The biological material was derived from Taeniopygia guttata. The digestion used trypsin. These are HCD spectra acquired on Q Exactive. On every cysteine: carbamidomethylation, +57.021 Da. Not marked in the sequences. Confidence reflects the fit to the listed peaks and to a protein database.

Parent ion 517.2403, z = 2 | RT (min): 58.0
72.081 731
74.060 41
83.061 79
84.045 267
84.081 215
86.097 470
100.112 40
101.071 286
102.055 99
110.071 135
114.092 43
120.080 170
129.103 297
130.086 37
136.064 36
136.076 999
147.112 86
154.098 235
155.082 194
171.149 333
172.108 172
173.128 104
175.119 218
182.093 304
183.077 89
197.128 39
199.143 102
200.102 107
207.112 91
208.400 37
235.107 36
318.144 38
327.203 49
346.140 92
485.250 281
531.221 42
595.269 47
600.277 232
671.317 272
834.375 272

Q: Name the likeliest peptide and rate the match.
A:
  QAYADFYR - 99%

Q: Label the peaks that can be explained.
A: imm Y = 136.08 | b2-H2O = 182.09 | a1 = 101.07 | y3 = 485.25 | y5 = 671.32 | y6 = 834.38 | imm Q-NH3 = 84.05 | y4 = 600.28 | y1 = 175.12 | a2 = 172.11 | imm F = 120.08 | b2 = 200.10 | b3-NH3 = 346.14 | int AY-CO = 207.11 | b2-NH3 = 183.08 | b5-H2O = 531.22 | int AY = 235.11

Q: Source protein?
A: Cytochrome c oxidase subunit 6C (COX6C, H0ZP77), residues 77 to 84 (not unique: other genes encoding it, 3).

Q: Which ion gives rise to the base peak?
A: You are looking at imm Y at m/z 136.076, which corresponds to the immonium ion of tyrosine.